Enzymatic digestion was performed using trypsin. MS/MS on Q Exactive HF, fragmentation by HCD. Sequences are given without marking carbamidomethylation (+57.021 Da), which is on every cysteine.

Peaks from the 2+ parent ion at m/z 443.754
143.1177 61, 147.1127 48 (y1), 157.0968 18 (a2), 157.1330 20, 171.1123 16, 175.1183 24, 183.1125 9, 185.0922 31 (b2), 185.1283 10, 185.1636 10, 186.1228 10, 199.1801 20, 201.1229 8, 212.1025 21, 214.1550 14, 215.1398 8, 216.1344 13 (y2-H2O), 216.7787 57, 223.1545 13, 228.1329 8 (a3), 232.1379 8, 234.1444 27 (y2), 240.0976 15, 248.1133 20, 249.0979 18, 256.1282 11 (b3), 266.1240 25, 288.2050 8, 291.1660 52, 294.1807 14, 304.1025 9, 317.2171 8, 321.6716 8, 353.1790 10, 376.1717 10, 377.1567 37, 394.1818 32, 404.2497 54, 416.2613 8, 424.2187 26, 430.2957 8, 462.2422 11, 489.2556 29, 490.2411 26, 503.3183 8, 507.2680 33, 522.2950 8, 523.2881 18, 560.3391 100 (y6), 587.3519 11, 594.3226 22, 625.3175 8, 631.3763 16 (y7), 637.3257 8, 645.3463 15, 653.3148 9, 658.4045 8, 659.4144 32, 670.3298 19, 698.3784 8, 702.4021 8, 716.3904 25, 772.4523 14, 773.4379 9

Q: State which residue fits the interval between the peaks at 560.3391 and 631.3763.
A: Spacing 71.0372 -> alanine (A), residue mass 71.0371.

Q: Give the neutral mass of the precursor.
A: 885.493 Da, which is the difference m/z − 1.00728 multiplied by 2.

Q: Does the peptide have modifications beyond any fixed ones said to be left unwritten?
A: Yes. Mods: acetylation on the N-terminus.

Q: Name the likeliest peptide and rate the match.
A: (ac)-AAAAAIAASK [confident, 99%]
Looks chimeric with: QHQLYVGVLGSK, charge 3, m/z 443.58; its peaks: b2 266.1240, y3 291.1660, b3 394.1818, y4 404.2497, y5 503.3183, b4 507.2680, b5 670.3298